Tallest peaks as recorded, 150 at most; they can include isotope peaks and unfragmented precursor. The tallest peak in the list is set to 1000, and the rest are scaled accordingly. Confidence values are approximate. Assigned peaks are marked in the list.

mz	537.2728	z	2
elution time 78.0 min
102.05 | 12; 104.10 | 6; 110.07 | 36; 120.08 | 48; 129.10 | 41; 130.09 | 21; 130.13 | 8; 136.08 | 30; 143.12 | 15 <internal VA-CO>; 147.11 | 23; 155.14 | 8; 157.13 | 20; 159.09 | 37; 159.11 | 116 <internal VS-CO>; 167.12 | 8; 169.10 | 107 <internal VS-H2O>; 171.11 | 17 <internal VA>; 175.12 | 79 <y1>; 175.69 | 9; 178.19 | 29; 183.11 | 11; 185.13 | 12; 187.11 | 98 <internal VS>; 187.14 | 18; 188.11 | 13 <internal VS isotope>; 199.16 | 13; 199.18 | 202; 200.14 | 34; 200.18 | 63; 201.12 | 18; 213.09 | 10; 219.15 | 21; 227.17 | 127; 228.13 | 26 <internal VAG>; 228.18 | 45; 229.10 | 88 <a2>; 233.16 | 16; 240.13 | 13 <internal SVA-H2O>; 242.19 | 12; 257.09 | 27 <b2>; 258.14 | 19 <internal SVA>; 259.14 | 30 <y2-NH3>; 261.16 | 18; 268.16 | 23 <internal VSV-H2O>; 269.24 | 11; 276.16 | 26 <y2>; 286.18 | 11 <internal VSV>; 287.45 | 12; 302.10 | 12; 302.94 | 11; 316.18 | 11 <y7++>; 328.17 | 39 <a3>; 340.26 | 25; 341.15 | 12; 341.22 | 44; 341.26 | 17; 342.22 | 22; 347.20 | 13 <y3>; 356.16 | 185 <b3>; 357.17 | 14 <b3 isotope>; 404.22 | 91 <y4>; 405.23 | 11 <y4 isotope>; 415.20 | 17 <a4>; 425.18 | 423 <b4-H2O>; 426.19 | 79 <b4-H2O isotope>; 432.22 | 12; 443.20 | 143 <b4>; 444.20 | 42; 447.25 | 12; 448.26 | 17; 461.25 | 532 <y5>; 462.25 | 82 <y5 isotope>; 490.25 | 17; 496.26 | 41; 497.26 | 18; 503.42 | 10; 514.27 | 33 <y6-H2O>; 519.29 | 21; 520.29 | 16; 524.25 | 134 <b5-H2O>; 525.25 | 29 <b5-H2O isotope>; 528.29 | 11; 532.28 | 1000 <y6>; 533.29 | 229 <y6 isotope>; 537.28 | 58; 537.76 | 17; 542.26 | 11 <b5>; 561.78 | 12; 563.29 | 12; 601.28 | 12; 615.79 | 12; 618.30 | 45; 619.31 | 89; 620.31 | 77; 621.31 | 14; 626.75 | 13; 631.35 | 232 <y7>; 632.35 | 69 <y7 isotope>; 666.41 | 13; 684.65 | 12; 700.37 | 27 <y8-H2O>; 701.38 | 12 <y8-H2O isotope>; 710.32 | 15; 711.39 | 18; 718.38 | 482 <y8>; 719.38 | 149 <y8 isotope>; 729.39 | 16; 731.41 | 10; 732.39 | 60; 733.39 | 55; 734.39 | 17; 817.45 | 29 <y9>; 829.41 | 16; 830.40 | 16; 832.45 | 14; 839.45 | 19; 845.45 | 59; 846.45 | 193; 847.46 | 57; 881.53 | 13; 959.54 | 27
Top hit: C[Pyro-carbamidomethyl]IVSVAGGATR (75%) or anything else (25%)
Precursor neutral mass: 1072.531 Da

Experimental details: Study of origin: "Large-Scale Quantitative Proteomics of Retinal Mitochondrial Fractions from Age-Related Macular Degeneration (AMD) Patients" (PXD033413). The sample was obtained from Homo sapiens. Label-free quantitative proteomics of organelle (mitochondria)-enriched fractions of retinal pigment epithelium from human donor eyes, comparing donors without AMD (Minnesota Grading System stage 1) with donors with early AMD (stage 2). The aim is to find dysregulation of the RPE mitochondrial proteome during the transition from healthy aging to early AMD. Sample details: material: retinal pigment epithelium, organelle-enriched fraction; clinical group: no AMD (Minnesota Grading System stage 1). The sample was digested using trypsin. These spectra were measured on Orbitrap Fusion Lumos.